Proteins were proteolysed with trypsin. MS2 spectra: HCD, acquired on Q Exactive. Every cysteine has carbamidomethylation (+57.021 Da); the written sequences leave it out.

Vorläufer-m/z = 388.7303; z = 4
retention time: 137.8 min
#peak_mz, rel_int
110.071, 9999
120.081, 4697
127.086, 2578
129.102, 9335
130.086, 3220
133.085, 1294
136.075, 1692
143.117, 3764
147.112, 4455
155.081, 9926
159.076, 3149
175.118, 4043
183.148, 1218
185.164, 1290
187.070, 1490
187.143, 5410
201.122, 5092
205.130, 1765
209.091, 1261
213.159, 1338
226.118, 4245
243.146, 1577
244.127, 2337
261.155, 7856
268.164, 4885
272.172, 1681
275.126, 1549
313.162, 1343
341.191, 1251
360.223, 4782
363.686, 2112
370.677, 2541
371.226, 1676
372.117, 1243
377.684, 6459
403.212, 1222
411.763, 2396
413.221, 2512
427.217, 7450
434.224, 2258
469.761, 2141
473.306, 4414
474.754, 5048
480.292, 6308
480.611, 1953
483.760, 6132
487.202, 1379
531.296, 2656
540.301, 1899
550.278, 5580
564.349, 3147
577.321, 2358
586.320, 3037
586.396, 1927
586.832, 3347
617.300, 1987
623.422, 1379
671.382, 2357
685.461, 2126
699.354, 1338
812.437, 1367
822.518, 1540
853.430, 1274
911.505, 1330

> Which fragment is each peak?
110.071 → imm(H)
129.102 → y1-H2O
261.155 → y2
480.292 → y8^2
483.760 → b9^2
474.754 → b9-H2O^2
268.164 → b3
360.223 → y3
147.112 → y1
473.306 → y4
130.086 → y1-NH3
531.296 → b10-H2O^2
411.763 → y7^2
577.321 → y10-H2O^2
671.382 → y12^2
244.127 → y2-NH3
434.224 → b8^2
685.461 → y6
617.300 → int. PGLPDH
586.396 → y5
540.301 → b10^2
243.146 → y2-H2O
822.518 → y7
487.202 → int. PDHH
699.354 → int. PDHHVL
183.148 → a2

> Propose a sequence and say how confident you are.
{"LPGLPDHHVLLVNK": "99%"}

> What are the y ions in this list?
y1, y2, y3, y4, y5, y6, y7, y8 and y12.

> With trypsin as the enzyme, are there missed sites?
No site was missed.

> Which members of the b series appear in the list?
b3, b8, b9 and b10.